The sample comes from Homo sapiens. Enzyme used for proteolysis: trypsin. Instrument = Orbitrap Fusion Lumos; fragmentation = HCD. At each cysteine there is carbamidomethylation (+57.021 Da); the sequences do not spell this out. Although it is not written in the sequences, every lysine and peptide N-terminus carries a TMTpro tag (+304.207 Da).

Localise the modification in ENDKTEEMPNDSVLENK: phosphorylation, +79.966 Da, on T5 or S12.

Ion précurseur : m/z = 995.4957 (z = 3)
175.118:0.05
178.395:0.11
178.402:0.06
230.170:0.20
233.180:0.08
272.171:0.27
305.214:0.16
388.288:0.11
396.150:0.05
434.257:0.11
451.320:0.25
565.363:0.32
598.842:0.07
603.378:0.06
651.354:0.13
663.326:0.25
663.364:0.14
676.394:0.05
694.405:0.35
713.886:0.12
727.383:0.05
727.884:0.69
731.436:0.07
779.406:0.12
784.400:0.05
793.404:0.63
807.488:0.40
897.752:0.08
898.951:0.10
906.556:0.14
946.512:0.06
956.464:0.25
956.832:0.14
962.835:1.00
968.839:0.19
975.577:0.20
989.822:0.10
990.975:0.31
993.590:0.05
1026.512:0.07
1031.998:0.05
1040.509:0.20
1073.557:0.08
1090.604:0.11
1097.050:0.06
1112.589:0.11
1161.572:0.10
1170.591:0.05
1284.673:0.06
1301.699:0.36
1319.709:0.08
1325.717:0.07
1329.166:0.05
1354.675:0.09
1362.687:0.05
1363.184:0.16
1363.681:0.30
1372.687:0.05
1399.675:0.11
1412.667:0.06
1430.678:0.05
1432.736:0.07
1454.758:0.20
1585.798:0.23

Take b7(2+) at 727.884, b8(2+) at 793.404 and b11(2+) at 956.464: this evidence fits S12 and not T5. Modification site S12, peptide ENDKTEEMPNDS(ph)VLENK.

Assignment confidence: confident
Identified fragments: 962.84 p-98(3+), 727.88 b7(2+), 793.40 b8(2+), 807.49 y4, 1301.70 y9-98, 694.41 y3, 565.36 y2, 990.98 b12-98(2+), 663.33 b3, 451.32 y1, 956.46 b11(2+), 1585.80 b8, 975.58 y6-98, 1040.51 b13-98(2+), 1454.76 b7, 305.21 intact tag, 906.56 y5, 663.36 b6(2+), 651.35 y9-98(2+), 1090.60 y7-98, 434.26 b1, 1112.59 y14-98(2+), 1399.68 y9, 989.82 p-17(3+), 1161.57 y14(2+), 898.95 b10(2+), 1073.56 y6, 1432.74 y10-98, 598.84 b5(2+), 1325.72 b6, 1097.05 b14-98(2+), 676.39 y3-18, 784.40 b8-18(2+)